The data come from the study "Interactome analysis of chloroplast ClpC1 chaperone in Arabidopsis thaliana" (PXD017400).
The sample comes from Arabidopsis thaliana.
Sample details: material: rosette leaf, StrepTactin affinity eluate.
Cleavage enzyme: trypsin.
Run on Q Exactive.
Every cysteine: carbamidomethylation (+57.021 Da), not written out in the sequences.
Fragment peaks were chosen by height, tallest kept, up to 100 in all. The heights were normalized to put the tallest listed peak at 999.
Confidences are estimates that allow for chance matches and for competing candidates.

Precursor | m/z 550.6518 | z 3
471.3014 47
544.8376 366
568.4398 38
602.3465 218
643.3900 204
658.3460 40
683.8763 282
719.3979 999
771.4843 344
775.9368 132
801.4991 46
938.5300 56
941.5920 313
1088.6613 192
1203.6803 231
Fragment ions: y5 at 643.3900, y6 at 771.4843, y8 at 941.5920, y8(2+) at 471.3014, y9 at 1088.6613, y9(2+) at 544.8376, y10 at 1203.6803, y10(2+) at 602.3465, y11(2+) at 683.8763, y12(2+) at 719.3979, y13(2+) at 775.9368
ID: VIAYDFGIKQNILR [99%]
Molecular formula: C77H124N20O20
Calculated mass: 1648.9301 Da
Error: +2.1 ppm
Intensity explained: 95%
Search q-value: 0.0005
Measured neutral mass: 1648.934 Da